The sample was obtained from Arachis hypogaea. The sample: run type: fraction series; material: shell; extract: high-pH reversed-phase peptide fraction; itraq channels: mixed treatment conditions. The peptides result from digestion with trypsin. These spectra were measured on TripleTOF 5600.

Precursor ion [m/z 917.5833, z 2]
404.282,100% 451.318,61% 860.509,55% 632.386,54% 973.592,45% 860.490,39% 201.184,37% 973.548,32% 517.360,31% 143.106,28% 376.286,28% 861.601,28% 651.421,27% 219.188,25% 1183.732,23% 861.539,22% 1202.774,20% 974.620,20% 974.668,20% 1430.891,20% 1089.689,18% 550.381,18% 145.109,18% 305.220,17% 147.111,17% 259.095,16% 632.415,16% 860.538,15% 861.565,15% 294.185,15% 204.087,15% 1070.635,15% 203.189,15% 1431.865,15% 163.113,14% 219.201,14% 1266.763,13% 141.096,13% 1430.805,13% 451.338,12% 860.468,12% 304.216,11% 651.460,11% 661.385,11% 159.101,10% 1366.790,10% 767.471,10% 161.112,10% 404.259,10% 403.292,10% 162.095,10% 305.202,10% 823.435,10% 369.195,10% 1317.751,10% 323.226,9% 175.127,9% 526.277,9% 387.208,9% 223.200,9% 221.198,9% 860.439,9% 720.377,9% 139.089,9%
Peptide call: (itraq8)-VIDLDLPITVK(itraq8)
Posterior probability: 99%
Mods: an iTRAQ 8-plex tag on the N-terminus and an iTRAQ 8-plex tag on K11 | Chemical formula: C71[13C]14H148N18[15N]2O23 | Precursor error: +4.6 ppm | Matched intensity: 45% | Measured neutral mass: 1833.152 Da
Assigned peaks: 451.318 is y1; 550.381 is y2; 651.421 is y3; 861.565 is y5; 974.668 is y6; 1089.689 is y7; 1202.774 is y8; 1430.891 is y10; 404.282 is b1; 517.360 is b2; 632.386 is b3; 860.509 is b5; 973.592 is b6; 1070.635 is b7; 1183.732 is b8; 1266.763 is b9-H2O; 376.286 is a1